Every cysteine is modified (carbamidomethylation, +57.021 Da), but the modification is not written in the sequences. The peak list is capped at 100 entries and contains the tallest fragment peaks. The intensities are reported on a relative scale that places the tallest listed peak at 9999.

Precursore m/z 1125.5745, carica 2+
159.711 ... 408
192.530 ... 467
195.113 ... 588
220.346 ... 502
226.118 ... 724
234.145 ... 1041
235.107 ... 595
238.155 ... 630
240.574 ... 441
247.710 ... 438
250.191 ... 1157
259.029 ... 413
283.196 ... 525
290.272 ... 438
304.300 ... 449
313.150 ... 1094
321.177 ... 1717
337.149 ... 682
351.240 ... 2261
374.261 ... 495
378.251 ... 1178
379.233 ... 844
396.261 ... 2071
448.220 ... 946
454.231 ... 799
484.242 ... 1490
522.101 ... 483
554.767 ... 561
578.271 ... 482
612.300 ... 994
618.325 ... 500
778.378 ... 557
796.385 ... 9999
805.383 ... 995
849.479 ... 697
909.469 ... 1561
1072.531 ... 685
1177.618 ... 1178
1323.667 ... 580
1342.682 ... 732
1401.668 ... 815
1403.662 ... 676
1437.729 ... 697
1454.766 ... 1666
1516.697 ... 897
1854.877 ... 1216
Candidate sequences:
1. (+26)-KLQPQIDGGNTYLPSGAYSSK (confidence 90%)
Mass error: +0.7 ppm
Cleavages seen: 10 of 20
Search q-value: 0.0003
Protein's organism: Flavobacterium johnsoniae
Order not fixed by the main ion series: K1-Q3, P4-I6, G8-T11, P14-S15, G16-A17, S20-K21
Identified fragments: 234.145 y2, 321.177 y3, 484.242 y4, 612.300 y6, 796.385 y8, 909.469 y9, 1072.531 y10, 1401.668 y14, 1516.697 y15, 1854.877 y18, 396.261 b3, 849.479 b7, 1454.766 b13, 778.378 y8-H2O, 250.191 b2-H2O, 378.251 b3-H2O, 379.233 b3-NH3, 1323.667 b12-H2O, 1437.729 b13-NH3, 226.118 internal QP, 235.107 internal AY, 313.150 internal PSGA, 454.231 internal PQID

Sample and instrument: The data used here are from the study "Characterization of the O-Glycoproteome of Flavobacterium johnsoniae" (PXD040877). In terms of species, the sample is from Flavobacterium johnsoniae UW101. The sample: strain: UW101; extract: SDS-PAGE gel bands, trypsin digest. Peptides were generated by digestion with trypsin. Recorded on Orbitrap Fusion Lumos.